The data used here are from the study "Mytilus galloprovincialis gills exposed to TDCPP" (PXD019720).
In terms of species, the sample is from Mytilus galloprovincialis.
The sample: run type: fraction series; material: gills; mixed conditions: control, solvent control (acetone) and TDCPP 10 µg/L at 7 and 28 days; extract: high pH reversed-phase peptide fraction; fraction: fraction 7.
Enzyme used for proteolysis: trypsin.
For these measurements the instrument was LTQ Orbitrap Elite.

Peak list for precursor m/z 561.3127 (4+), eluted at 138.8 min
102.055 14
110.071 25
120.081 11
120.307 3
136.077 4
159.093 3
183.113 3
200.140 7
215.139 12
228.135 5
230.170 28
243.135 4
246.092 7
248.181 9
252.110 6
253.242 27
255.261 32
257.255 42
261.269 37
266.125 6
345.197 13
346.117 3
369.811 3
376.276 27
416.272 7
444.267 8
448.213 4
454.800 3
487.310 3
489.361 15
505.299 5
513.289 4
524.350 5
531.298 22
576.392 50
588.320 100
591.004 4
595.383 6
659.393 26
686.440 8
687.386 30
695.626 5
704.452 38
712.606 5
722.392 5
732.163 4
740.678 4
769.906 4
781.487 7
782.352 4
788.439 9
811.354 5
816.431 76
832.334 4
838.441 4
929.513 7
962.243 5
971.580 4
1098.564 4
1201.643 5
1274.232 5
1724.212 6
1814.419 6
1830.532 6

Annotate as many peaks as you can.
m/z 376.276: y1+ +K(tmt)
m/z 489.361: y2+ +L
m/z 576.392: y3+ +S
m/z 704.452: y4+ +Q
m/z 345.197: b1+ +(tmt)-D
m/z 444.267: b2+ +V
m/z 531.298: b3+ +S
m/z 588.320: b4+ +G
m/z 687.386: b5+ +V
m/z 816.431: b6+ +E
m/z 929.513: b7+ +L
m/z 686.440: y4-H2O+
m/z 513.289: b3-H2O+
m/z 416.272: a2+
m/z 659.393: a5+
m/z 788.439: a6+
m/z 215.139: internal EL-CO
m/z 243.135: internal EL
m/z 246.092: internal MN
m/z 252.110: internal NH
m/z 266.125: internal HQ
m/z 102.055: immonium E
m/z 110.071: immonium H
m/z 230.170: intact tag

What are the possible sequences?
  (tmt)-DVSGVELLMNNHQSLK(tmt) 99%